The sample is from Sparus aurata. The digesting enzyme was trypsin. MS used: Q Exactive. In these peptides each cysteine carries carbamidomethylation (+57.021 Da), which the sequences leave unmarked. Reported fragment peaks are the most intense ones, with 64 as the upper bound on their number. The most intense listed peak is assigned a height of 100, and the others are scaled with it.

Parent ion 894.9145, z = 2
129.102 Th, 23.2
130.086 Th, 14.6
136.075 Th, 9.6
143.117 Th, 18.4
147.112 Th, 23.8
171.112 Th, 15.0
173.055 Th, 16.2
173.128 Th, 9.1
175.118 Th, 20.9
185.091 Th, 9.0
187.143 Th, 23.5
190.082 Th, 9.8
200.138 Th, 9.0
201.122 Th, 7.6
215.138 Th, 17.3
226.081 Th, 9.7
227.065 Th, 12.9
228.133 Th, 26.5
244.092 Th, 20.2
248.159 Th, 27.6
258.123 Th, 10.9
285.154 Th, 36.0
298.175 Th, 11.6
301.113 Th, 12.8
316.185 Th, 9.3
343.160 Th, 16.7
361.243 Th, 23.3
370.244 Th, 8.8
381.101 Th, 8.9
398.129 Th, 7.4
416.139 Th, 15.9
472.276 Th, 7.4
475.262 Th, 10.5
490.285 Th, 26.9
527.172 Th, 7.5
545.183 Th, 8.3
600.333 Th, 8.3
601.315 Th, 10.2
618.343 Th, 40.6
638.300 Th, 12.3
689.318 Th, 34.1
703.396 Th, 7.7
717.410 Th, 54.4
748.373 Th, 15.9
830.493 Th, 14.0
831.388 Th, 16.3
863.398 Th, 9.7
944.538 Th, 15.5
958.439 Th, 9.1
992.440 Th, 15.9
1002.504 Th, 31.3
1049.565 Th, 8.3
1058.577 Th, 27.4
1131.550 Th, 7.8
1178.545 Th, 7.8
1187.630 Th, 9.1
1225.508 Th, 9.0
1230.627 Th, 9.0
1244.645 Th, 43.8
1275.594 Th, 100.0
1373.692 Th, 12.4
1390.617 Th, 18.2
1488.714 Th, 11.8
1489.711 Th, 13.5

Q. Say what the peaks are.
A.
* 147.112 = y1 +K
* 248.159 = y2 +T
* 361.243 = y3 +L
* 490.285 = y4 +E
* 618.343 = y5 +Q
* 717.410 = y6 +V
* 830.493 = y7 +I
* 944.538 = y8 +N
* 1058.577 = y9 +N
* 1187.630 = y10 +E
* 1244.645 = y11 +G
* 1373.692 = y12 +E
* 1488.714 = y13 +D
* 173.055 = b2 +GD
* 301.113 = b3 +Q
* 416.139 = b4 +D
* 545.183 = b5 +E
* 129.102 = y1-H2O
* 130.086 = y1-NH3
* 472.276 = y4-H2O
* 600.333 = y5-H2O
* 601.315 = y5-NH3
* 398.129 = b4-H2O
* 527.172 = b5-H2O
* 1489.711 = y13 13C

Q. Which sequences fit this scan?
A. GDQDEGENNIVQELTK, secure, 99%

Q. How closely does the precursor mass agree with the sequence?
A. The error is -1.6 ppm relative to the theoretical m/z of 894.9160.